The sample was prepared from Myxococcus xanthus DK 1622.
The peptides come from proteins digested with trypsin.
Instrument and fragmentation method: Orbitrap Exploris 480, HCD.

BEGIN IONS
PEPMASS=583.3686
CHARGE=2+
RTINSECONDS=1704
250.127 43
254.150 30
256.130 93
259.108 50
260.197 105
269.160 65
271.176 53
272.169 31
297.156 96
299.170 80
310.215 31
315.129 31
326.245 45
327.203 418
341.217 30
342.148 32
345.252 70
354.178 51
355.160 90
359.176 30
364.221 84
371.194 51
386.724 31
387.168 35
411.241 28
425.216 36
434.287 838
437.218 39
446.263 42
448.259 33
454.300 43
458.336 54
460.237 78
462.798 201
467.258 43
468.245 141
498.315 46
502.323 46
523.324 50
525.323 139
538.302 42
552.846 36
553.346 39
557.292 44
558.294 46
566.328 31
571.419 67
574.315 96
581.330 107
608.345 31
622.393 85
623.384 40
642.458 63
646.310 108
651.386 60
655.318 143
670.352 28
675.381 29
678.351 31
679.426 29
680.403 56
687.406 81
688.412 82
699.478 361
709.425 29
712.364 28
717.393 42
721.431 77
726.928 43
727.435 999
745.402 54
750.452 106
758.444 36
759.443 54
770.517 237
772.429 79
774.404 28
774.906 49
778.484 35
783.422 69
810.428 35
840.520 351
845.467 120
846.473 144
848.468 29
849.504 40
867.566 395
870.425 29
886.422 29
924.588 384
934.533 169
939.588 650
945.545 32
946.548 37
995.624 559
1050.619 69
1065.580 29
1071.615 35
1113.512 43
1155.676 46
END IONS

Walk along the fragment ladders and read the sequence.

Taking the precursor at m/z 583.3686 with its charge of 2+, we get a neutral mass of 1164.723 Da.

y fragments, read from the C-terminus, starting with one water and one proton (19.018):
y(n) 345.252: +326.234 = an unresolved gap
y(n) 458.336: +113.084 = L/I
y(n) 571.419: +113.083 = L/I
y(n) 642.458: +71.039 = A
y(n) 699.478: +57.020 = G
y(n) 770.517: +71.039 = A
y(n) 867.566: +97.049 = P
y(n) 924.588: +57.022 = G
y(n) 995.624: +71.036 = A
Gap between the last y ion and the whole peptide (MH+): 170.11 = a gap that fits A + V, or G + L/I (order open)

Series: b; read from: N-terminus; start: a proton (1.007):
b(n) 299.170: +298.163 = an unresolved gap
b(n) 467.258: +168.088 = a gap that fits A + P (order open)

The steps fix [gap 170.11]AGPAGALL[gap 326.234], where a mass stands for residues that they leave open. L = Leu or Ile.

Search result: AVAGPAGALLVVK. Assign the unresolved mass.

AV weighs 170.106, for the gap of 170.11.
VVK weighs 326.232, for the gap of 326.234.
Peptide mass: 1164.723 Da (calculated).

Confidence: 0.99
What each peak is: 271.176 [a4], 297.156 [int. AGPA], 299.170 [b4], 326.245 [int. LLV], 345.252 [y3], 434.287 [y9++], 458.336 [y4], 462.798 [y10++], 467.258 [b6], 498.315 [y11++], 523.324 [int. PAGALL], 571.419 [y5], 642.458 [y6], 699.478 [y7], 770.517 [y8], 867.566 [y9], 924.588 [y10], 995.624 [y11]
Likely also present: VQVIPQELLK, charge 2, m/z 583.86; its peaks: 260.197 [y2], 327.203 [b3], 502.323 [y4], 727.435 [y6], 840.520 [y7], 939.588 [y8]